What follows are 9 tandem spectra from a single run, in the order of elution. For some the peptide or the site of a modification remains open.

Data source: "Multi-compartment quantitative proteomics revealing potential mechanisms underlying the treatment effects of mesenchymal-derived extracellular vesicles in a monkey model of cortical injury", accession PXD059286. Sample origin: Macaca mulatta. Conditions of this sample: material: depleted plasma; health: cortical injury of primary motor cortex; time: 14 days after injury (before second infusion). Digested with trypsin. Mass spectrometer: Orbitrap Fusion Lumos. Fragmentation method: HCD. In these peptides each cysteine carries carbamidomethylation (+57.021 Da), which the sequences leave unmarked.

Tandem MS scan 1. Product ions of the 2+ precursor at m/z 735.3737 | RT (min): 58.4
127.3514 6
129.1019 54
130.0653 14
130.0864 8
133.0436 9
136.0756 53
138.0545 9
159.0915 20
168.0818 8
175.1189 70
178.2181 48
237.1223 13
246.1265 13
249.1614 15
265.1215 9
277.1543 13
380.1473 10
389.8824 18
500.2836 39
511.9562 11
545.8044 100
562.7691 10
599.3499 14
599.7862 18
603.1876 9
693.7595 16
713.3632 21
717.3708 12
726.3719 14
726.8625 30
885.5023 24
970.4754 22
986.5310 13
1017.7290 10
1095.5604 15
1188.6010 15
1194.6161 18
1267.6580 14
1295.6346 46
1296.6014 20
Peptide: YTDSTFRVPVER - probable
Formula: C65H100N18O21; Mass error: +1.2 ppm; Matched intensity: 54%; Order not fixed by the main ion series: Y1-T2, S4-R7, P9-E11
Peak assignments: [(545.80, "y9²⁺"), (175.12, "y1"), (136.08, "imm Y"), (1295.63, "b11"), (500.28, "y4"), (726.86, "precursor-NH3²⁺"), (885.50, "y7-NH3"), (970.48, "b8"), (1188.60, "y10-NH3"), (726.37, "precursor-H2O²⁺"), (599.35, "y5"), (237.12, "a2"), (986.53, "y8-NH3"), (380.15, "b3"), (265.12, "b2")]

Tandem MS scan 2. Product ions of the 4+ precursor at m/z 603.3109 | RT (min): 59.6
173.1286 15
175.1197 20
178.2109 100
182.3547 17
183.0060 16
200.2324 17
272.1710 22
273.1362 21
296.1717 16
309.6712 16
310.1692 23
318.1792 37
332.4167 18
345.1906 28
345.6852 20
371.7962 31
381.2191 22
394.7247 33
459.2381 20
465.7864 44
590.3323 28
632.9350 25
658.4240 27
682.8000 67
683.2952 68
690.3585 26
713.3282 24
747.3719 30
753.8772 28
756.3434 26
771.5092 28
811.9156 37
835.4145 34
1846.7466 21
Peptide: QLKE[-18.0106]HAVEGDCDFQLLKVNGK - unlikely
Peak assignments: [(682.80, "b12²⁺"), (318.18, "y3"), (394.72, "b7²⁺"), (747.37, "y13²⁺"), (771.51, "y7"), (345.19, "b6²⁺"), (658.42, "y6"), (309.67, "b5²⁺")]

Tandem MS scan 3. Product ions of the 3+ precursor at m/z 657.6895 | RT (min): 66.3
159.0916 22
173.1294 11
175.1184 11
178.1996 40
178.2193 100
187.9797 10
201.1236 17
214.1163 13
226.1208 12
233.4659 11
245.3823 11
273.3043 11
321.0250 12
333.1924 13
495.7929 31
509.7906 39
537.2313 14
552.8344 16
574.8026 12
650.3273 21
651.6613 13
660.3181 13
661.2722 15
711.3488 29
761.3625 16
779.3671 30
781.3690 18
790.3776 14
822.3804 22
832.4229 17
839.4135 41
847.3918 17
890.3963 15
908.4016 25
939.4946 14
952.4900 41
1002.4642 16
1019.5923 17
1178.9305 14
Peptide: LTRKYNELLQSYQWK picked at isotope +1 - probable
Formula: C91H140N24O25; Matched intensity: 25%; Species: Macaca mulatta; Order not fixed by the main ion series: L1-L8, S11-Q13, W14-K15
Peak assignments: [(839.41, "y6"), (952.49, "y7"), (509.79, "b8²⁺"), (711.35, "y5"), (822.38, "y6-NH3"), (159.09, "imm W"), (333.19, "y2")]

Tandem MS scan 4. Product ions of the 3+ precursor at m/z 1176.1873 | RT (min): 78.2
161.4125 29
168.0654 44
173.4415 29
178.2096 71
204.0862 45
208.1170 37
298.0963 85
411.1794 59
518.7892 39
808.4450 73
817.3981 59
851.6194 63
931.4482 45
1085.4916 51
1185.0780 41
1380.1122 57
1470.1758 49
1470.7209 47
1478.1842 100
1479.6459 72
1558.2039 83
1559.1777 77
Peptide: LCHCPVGYTGPFCDLDTKASCYDGRGLSYR picked at isotope +1 - possible
Peak assignments: [(1478.18, "y26²⁺"), (1558.20, "y27²⁺"), (808.45, "y7"), (411.18, "b3"), (817.40, "y14²⁺"), (1380.11, "y24²⁺"), (931.45, "y16²⁺")]

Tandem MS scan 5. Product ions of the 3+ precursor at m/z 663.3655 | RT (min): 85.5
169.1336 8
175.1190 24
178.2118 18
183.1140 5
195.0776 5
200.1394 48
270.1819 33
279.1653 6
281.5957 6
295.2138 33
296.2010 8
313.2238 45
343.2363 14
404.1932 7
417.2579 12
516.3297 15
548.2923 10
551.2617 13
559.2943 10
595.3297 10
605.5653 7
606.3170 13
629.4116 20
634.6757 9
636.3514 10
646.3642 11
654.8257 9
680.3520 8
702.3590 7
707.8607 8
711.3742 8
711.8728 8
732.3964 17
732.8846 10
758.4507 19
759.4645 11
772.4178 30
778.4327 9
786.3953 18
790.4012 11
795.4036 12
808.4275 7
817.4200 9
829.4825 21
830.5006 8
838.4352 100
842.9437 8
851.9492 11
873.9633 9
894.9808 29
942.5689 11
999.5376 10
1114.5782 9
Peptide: AKLPDATPTELAELVNKR with a sodium ion in place of a proton (+21.982 Da) (unlocalised) - probable
Species: Macaca mulatta
Peak assignments: [(838.44, "y15²⁺"), (200.14, "b2"), (313.22, "b3"), (295.21, "b3-H2O"), (894.98, "y16²⁺"), (175.12, "y1"), (829.48, "y7"), (629.41, "y5"), (758.45, "y6"), (732.40, "y13²⁺"), (516.33, "y4"), (417.26, "y3"), (942.57, "y8"), (559.29, "y15³⁺"), (680.35, "b13²⁺"), (296.20, "b3-NH3"), (183.11, "b2-NH3")]

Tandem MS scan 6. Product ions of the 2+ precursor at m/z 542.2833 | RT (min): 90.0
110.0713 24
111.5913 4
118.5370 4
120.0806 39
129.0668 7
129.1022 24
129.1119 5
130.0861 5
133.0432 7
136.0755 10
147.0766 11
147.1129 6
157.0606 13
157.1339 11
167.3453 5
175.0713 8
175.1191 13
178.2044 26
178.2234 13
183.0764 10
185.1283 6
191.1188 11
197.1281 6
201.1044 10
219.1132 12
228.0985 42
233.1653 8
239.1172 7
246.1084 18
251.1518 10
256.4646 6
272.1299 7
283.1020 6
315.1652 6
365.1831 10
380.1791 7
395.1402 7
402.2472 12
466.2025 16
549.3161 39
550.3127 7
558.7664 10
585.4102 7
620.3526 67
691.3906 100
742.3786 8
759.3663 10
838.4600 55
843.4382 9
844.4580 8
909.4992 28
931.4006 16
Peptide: SSAFAAFLNR - confident
Formula: C49H74N14O14; Mass error: +1.1 ppm; Matched intensity: 58%; Order not fixed by the main ion series: L8-N9
Peak assignments: [(691.39, "y6"), (620.35, "y5"), (838.46, "y7"), (228.10, "b3-H2O"), (549.32, "y4"), (120.08, "imm F"), (909.50, "y8"), (246.11, "b3"), (157.06, "b2-H2O"), (175.12, "y1"), (219.11, "int AF"), (402.25, "y3"), (147.08, "a2"), (191.12, "int AF-CO"), (175.07, "b2")]

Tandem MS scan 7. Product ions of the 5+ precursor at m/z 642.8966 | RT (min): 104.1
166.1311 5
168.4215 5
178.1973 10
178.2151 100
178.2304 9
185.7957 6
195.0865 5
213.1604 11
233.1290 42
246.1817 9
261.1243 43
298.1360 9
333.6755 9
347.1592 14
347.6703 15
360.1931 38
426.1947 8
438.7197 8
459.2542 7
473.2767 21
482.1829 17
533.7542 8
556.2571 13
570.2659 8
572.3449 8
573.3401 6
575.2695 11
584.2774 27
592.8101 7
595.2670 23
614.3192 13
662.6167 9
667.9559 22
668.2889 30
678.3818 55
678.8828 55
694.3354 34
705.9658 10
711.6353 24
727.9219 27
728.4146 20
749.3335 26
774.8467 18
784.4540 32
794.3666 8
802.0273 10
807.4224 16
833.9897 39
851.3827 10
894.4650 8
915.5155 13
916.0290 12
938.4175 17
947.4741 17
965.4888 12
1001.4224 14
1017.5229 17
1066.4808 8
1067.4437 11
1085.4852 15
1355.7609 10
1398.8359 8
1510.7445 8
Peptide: CSPHLVLSALMSDNHGATYAFSGTHYW[+31.9898]R - probable
Formula: C141H204N40O43S2; Mass error: +0.6 ppm; Matched intensity: 34%; Order not fixed by the main ion series: C1-H4, S12-H15, G16-A20, Y26-R28
Peak assignments: [(694.34, "b6"), (668.29, "y17³⁺ isotope"), (749.33, "y19³⁺"), (711.64, "y18³⁺"), (595.27, "b5"), (667.96, "y17³⁺"), (774.85, "y13²⁺"), (947.47, "b9-H2O"), (938.42, "y7"), (482.18, "b4"), (807.42, "b7"), (347.67, "b6²⁺"), (1085.49, "y8"), (347.16, "y4²⁺"), (1001.42, "y17²⁺"), (556.26, "y3"), (965.49, "b9"), (802.03, "y21³⁺"), (851.38, "y6"), (298.14, "b5²⁺"), (894.47, "b8"), (438.72, "b8-H2O²⁺"), (794.37, "y5"), (426.19, "y6²⁺")]

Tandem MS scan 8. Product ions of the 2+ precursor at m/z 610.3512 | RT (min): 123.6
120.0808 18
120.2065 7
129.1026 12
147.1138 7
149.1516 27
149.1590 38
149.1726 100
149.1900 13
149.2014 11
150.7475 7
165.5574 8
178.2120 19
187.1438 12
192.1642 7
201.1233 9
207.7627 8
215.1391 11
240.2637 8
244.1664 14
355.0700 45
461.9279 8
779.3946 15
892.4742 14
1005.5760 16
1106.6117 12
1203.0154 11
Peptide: unassigned

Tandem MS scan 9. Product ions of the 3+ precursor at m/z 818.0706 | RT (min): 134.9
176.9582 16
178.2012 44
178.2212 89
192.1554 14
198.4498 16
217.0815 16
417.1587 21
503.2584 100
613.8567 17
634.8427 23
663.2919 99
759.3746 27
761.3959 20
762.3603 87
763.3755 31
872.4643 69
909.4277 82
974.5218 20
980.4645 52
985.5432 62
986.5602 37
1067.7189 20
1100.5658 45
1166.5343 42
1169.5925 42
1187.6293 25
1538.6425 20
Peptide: unidentified